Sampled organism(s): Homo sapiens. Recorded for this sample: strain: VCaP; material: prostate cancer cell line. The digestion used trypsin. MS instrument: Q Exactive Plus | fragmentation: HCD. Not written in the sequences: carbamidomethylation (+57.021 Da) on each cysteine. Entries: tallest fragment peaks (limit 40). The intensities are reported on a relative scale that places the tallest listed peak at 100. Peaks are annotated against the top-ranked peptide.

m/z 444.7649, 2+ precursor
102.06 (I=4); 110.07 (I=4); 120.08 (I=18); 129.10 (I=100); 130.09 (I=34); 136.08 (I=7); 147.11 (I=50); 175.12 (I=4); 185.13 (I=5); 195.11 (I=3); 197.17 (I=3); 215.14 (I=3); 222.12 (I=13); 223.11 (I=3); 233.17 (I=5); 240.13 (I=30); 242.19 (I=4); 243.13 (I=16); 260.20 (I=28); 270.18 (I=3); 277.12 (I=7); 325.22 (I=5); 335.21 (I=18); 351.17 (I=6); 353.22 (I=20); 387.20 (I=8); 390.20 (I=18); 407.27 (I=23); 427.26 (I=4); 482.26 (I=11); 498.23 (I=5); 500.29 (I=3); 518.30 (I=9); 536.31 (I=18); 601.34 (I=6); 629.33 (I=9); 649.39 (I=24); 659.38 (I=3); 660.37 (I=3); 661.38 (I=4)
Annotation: 102.06 imm(E); 120.08 imm(F); 129.10 y1-H2O; 130.09 y1-NH3; 147.11 y1; 215.14 int LE-CO; 222.12 b2-H2O; 223.11 b2-NH3; 240.13 b2; 242.19 y2-H2O; 243.13 int LE; 260.20 y2; 277.12 int EF; 325.22 a3; 335.21 b3-H2O; 353.22 b3; 390.20 int LEF; 407.27 y3; 482.26 b4; 518.30 y4-H2O; 536.31 y4; 601.34 a5; 629.33 b5; 649.39 y5
Top hit: [Gln->pyro-Glu]-QKLEFLK, probability 99%
Mods: cyclisation to pyroglutamate on the N-terminus | Elemental formula: C43H69N9O11 | Theoretical neutral mass: 887.5117 Da | Intensity explained: 87% | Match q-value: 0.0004 | Order not fixed by the main ion series: Q1-K2